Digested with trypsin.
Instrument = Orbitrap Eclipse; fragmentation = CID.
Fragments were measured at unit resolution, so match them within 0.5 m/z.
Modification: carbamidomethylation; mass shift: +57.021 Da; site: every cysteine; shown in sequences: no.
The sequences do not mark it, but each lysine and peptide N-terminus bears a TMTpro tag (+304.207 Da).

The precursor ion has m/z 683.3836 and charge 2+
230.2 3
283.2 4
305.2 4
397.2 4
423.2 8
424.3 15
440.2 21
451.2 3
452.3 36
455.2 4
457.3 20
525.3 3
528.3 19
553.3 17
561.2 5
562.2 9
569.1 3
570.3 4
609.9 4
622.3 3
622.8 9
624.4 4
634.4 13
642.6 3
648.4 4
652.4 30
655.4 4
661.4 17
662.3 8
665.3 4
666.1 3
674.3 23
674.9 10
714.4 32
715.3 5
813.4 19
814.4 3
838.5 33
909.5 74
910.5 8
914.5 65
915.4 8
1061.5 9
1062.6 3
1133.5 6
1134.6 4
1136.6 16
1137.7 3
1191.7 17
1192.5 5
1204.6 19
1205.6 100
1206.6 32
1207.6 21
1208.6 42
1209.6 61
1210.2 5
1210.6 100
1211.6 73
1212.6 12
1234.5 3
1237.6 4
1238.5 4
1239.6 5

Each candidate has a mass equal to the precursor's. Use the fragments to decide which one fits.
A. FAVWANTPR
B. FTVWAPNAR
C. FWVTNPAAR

B, that is, FTVWAPNAR.

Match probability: 99%
Assignments: 424.3 -> a1; 440.2 -> y4-NH3; 452.3 -> b1; 457.3 -> y4; 525.3 -> a2; 528.3 -> y5; 553.3 -> b2; 624.4 -> a3; 634.4 -> b3-H2O; 652.4 -> b3; 674.3 -> precursor-H2O^2; 714.4 -> y6; 715.3 -> y6 M+1; 813.4 -> y7; 814.4 -> y7 M+1; 838.5 -> b4; 909.5 -> b5; 910.5 -> b5 M+1; 914.5 -> y8; 915.4 -> y8 M+1; 1191.7 -> b8; 1192.5 -> b8 M+1